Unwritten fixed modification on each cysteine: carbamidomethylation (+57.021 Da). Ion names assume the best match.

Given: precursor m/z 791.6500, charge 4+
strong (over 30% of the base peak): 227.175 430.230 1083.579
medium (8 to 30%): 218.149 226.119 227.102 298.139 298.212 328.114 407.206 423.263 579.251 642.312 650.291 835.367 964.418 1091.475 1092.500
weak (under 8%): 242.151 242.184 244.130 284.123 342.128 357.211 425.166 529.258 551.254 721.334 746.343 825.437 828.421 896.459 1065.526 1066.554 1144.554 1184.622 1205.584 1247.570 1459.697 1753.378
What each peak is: 407.206 -> y3+ +TMR, 650.291 -> y5+ +QD, 721.334 -> y6+ +A, 835.367 -> y7+ +N, 964.418 -> y8+ +E, 1092.500 -> y9+ +K, 1205.584 -> y10+ +I, 1144.554 -> y19++, 227.175 -> b2+ +LL, 298.212 -> b3+ +A, 1459.697 -> b14+, 1083.579 -> b11-H2O+, 226.119 -> int(PQ), 227.102 -> int(PE), 242.184 -> int(KL), 298.139 -> int(APE), 579.251 -> int(PEAGSH)
Candidate: LLAPEAGSHPQQTQ(deam)KLEEIKENAQDTMR 25%; else LLAPEAGSHPQ(deam)QTQKLEEIKENAQDTMR 25%; else LLAPEAGSHPQQ(deam)TQKLEEIKENAQDTMR 20%; else LLAPEAGSHPQQTQKLEEIKENAQDTMR as its M+1 isotope 15%
Species: Homo sapiens; Observed mass: 3162.571 Da

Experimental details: This sample is of Homo sapiens origin. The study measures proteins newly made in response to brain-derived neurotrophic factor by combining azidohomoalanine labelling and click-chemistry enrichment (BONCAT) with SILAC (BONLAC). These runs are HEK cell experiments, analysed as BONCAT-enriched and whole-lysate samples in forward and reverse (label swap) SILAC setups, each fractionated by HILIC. Experimental condition: material: cultured cells; fraction: HILIC fraction 13. Enzyme: trypsin. Note that fragmentation was by HCD.